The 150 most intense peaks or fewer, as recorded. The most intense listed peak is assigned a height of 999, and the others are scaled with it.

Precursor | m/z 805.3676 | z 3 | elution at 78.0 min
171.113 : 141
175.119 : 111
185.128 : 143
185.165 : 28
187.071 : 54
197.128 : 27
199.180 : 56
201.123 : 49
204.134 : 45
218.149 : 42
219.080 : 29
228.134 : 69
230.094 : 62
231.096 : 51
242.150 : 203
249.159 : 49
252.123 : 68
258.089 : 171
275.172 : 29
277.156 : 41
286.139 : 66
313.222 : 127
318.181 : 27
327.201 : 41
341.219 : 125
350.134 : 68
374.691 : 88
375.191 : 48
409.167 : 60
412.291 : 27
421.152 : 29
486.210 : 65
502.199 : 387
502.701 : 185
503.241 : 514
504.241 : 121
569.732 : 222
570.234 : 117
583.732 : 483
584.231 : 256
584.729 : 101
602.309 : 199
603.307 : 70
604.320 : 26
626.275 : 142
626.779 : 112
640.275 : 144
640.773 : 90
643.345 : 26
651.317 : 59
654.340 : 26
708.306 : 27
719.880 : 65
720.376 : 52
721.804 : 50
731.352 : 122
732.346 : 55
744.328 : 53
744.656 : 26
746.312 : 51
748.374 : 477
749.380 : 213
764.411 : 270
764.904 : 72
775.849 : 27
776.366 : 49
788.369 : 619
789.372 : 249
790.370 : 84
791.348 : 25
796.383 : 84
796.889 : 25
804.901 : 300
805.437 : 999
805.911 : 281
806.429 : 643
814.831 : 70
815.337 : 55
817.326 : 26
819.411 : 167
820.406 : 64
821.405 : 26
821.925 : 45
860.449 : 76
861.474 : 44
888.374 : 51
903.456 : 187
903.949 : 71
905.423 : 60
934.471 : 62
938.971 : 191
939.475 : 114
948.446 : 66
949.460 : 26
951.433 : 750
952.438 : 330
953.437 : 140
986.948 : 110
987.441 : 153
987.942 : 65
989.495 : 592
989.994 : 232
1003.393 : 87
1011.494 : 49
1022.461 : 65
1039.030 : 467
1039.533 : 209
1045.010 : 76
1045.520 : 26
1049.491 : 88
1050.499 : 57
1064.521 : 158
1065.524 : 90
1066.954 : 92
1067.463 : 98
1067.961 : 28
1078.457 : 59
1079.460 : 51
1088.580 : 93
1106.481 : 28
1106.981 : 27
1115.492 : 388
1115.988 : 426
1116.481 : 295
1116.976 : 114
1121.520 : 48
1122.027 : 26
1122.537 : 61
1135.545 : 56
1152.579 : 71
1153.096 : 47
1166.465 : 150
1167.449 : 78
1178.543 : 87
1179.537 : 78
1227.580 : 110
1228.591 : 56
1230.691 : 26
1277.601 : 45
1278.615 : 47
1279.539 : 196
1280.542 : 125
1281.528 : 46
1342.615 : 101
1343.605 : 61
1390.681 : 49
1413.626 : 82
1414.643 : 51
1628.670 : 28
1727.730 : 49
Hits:
1) AIPC[+57.0215]YGTTHADYIYGEVPC[+57.0215]AR (0.99)
Monoisotopic mass: 2413.0831 Da | Precursor mass error: -0.9 ppm | Bond coverage: 15 of 20 | Neutral mass: 2413.081 Da | Residues the ladder does not order: A1-I2, G6-T8, P18-A20
Peaks accounted for: 951.433 y(8), 788.369 y(7), 503.241 y(4), 1115.988 y(19)(2+) iso1, 1115.492 y(19)(2+), 952.438 y(8) iso1, 1116.481 y(19)(2+) iso2, 789.372 y(7) iso1, 602.309 y(5), 1064.521 y(9), 987.441 y(17)(2+) iso1, 185.128 b(2), 953.437 y(8) iso2, 731.352 y(6), 504.241 y(4) iso1, 1116.976 y(19)(2+) iso3, 175.119 y(1), 1227.580 y(10), 986.948 y(17)(2+), 1342.615 y(11), 1067.463 y(18)(2+) iso1, 1066.954 y(18)(2+), 1065.524 y(9) iso1, 790.370 y(7) iso2, 1413.626 y(12), 603.307 y(5) iso1, 350.134 ADY internal, 252.123 y(4)(2+), 286.139 GEV internal, 486.210 y(4)-NH3, 987.942 y(17)(2+) iso2, 905.423 y(16)(2+), 1228.591 y(10) iso1, 732.346 b(13)(2+), 421.152 PC[+57.0215]Y internal, 1106.481 y(19)-H2O(2+), 1067.961 y(18)(2+) iso2, 1106.981 y(19)-H2O(2+) iso1, 775.849 y(13)(2+)

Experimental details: Protein cleavage by trypsin.